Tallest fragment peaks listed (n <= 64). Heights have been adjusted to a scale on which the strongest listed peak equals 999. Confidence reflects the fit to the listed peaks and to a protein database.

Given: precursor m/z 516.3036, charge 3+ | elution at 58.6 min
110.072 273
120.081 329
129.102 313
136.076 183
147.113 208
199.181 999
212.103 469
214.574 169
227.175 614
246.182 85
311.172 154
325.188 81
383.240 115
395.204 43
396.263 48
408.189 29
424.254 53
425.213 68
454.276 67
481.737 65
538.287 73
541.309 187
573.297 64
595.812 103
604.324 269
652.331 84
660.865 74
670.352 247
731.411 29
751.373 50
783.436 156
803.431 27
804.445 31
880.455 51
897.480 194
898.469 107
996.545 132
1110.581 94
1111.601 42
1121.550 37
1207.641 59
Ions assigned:
mz,ion
147.113,y1
246.182,y2
383.240,y3
454.276,y4
541.309,y5
670.352,y6
783.436,y7
897.480,y8
996.545,y9
1110.581,y10
1207.641,y11
604.324,y11++
660.865,y12++
227.175,b2
129.102,y1-H2O
880.455,y8-NH3
595.812,y11-NH3++
199.181,a2
212.103,int PN
311.172,int PNV
325.188,int LPN
395.204,int SAHV
424.254,int LPNV
425.213,int PNVN
110.072,imm. H
Assignment: IILPNVNLESAHVK
How sure: 0.99
Next best: nothing close
Modified residues: none
Molecular formula: C70H119N19O20
Calculated monoisotopic mass: 1545.8879 Da
Precursor error: +0.7 ppm
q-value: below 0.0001
Taxon: Mus musculus
Neutral mass: 1545.889 Da

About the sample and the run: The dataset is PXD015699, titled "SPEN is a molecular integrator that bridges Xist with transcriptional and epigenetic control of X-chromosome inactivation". The sample originates from Mus musculus. Experimental condition: material: nuclear extract; extract: GFP-trap immunoprecipitate. Protease: trypsin. Mass spectrometer: Q Exactive HF-X. Fragmentation method: HCD.